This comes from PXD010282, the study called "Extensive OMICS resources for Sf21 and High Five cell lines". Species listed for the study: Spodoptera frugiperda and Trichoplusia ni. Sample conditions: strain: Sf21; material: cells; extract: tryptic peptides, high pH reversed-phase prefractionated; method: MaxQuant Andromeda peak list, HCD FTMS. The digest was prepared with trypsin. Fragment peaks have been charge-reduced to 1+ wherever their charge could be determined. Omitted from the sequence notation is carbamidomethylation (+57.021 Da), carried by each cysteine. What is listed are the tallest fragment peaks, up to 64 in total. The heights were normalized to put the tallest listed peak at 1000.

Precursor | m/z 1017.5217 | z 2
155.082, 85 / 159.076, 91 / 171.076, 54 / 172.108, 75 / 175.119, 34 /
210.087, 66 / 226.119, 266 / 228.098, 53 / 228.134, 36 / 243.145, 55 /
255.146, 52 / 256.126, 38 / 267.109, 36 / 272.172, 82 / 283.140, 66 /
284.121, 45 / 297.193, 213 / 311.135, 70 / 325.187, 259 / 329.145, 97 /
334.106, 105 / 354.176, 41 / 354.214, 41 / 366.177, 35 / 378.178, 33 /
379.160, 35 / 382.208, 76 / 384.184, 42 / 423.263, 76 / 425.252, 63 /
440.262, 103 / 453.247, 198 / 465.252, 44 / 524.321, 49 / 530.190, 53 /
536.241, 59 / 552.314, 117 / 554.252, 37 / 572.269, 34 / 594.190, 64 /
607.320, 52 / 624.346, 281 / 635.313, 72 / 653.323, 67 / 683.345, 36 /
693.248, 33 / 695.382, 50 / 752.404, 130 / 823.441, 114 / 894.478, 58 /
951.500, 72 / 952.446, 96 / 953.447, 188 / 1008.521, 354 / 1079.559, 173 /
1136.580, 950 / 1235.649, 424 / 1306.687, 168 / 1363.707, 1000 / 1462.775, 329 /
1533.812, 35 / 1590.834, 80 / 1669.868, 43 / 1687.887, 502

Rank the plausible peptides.
GTSTPGAVGAVGAGGAAGAPSPAPR (very strong, 99%)

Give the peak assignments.
int. PG = 155.082, b_2+ = 159.076, y_1+ = 175.119, int. PGA = 226.119, b_3-H2O+ = 228.098, int. GAV = 228.134, y_2-NH3+ = 255.146, y_2+ = 272.172, int. PGAV = 325.187, b_4-H2O+ = 329.145, int. PGAVG = 382.208, y_4+ = 440.262, int. PGAVGA = 453.247, b_7-H2O+ = 554.252, b_7+ = 572.269, y_6-NH3+ = 607.320, y_6+ = 624.346, b_8-H2O+ = 653.323, y_7+ = 695.382, y_8+ = 752.404, y_9+ = 823.441, y_10+ = 894.478, y_11+ = 951.500, y_12+ = 1008.521, y_13+ = 1079.559, y_14+ = 1136.580, y_15+ = 1235.649, y_16+ = 1306.687, y_17+ = 1363.707, y_18+ = 1462.775, y_19+ = 1533.812, y_20+ = 1590.834, y_21-H2O+ = 1669.868, y_21+ = 1687.887

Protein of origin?
Bromodomain-containing protein 3 isoform X1 (LOC118262292, A0A9R0EEM2, Spodoptera frugiperda), residues 182 to 206 (other genes whose proteins hold it: 1).

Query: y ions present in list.
y1, y2, y4, y6, y7, y8, y9, y10, y11, y12, y13, y14, y15, y16, y17, y18, y19, y20 and y21.

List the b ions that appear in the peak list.
b2 and b7.

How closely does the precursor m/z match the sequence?
Calculated m/z 1017.5218 implies an error of -0.1 ppm.